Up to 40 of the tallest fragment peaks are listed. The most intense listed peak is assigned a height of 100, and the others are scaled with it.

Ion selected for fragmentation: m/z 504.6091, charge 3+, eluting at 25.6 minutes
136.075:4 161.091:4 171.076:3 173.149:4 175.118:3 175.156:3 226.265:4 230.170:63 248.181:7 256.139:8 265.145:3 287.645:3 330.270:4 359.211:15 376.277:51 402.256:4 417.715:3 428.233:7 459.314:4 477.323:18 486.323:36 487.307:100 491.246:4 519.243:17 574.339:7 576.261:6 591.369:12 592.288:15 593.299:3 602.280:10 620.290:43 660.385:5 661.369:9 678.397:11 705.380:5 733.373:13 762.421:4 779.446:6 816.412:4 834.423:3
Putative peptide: [TMT6plex]-EC[Carbamidomethyl]TLTSNTK[TMT6plex] (99%)
Calculated monoisotopic mass: 1510.8067 Da; Precursor error: -0.8 ppm; Share of listed intensity explained: 57%; Bond coverage: 8 of 8; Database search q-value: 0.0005; Protein match: Tumor necrosis factor receptor superfamily member 6 (FAS, P25445); Position in protein: 156-164; Neutral mass: 1510.805 Da; Residues whose order the peaks leave open: none
Peaks accounted for: {"230.170": "whole tag", "376.277": "y(1)", "620.290": "b(3)", "477.323": "y(2)", "519.243": "b(2)", "359.211": "b(1)", "733.373": "b(4)", "591.369": "y(3)", "678.397": "y(4)", "602.280": "b(3)-18", "661.369": "y(4)-17", "574.339": "y(3)-17", "779.446": "y(5)", "705.380": "a(4)", "660.385": "y(4)-18", "459.314": "y(2)-18", "491.246": "a(2)", "816.412": "b(5)-18", "762.421": "y(5)-17", "834.423": "b(5)"}

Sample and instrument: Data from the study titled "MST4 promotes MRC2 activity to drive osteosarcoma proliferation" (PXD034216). Species: Homo sapiens. Experimental condition: strain: SaOS-2; material: osteosarcoma cells; tmt mix: MST4 overexpression and empty vector control, three replicates each. The protein sample was treated with trypsin for digestion. Precursors were fragmented using HCD; instrument: Orbitrap Fusion.